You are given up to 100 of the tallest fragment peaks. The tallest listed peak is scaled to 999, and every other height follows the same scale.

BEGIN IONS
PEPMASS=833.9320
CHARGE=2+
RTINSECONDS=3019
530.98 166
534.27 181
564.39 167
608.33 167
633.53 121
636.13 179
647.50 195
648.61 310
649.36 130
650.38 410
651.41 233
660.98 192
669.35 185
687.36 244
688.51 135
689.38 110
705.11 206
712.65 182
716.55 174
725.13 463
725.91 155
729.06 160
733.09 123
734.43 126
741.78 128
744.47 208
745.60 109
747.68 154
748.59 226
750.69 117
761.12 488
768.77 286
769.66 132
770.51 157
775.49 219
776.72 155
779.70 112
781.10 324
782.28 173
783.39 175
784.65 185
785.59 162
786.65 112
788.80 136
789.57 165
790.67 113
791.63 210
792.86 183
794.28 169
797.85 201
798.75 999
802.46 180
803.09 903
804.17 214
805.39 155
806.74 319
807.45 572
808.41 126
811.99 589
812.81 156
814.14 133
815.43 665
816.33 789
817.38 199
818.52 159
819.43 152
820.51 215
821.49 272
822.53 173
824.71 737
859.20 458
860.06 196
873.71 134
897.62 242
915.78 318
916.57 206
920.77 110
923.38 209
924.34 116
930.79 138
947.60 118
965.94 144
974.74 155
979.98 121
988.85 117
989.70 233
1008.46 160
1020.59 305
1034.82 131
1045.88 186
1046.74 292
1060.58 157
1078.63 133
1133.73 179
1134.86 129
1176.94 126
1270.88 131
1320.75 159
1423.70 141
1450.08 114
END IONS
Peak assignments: b5 534.27, b6 647.50, y12^2 729.06, y6 744.47, y6 isotope 745.60, b13^2 761.12, b7 794.28, p-18^2 824.71, b8 923.38, b8 isotope 924.34, y8 1020.59, b9 1060.58, y9 1133.73, y9 isotope 1134.86, b11 1320.75
Ranking:
1. (+26)-ALGEHLFEHFIEAK	weak
Neutral mass: 1665.849 Da

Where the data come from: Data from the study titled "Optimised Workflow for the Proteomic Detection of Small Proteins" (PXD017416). The sample was obtained from Bacillus subtilis subsp. subtilis str. 168. Experimental condition: strain: 168 trp+; material: cells (intracellular proteins); extract: Lys-C digest; method: LTQ Orbitrap Elite, CID. The experiment used CID for fragmentation. Low-resolution MS/MS; allow 0.5 m/z on fragment masses.